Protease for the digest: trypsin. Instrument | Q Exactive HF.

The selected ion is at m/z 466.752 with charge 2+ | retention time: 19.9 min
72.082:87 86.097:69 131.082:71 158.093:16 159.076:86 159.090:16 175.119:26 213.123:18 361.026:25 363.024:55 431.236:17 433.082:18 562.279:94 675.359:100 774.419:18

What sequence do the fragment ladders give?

The uncharged mass of the precursor at m/z 466.752 (2+) is 931.489 Da.

For the y series, read from the C-terminus and start from water plus a proton (19.018):
y1 175.119: +156.101 = R
y3 431.236: +256.117 = a mass that would fit Q + Q
y4 562.279: +131.043 = M
y5 675.359: +113.080 = L/I
Step from the last y ion to MH+: 257.14 = maybe E + K, or R + T; order not shown

These singly charged ions give only part of the sequence: [257.14 Da]LM[256.117 Da]R. Any L could be I.

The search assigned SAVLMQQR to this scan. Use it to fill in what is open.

SAV weighs 257.138, for the gap of 257.14.
QQ weighs 256.117, for the gap of 256.117.
The peptide's calculated mass is 931.491 Da.

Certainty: confident
Fragment assignments: 175.119 y1 | 431.236 y3 | 562.279 y4 | 675.359 y5 | 159.076 b2 | 158.093 y1-NH3 | 131.082 a2 | 72.082 immonium V | 86.097 immonium L/I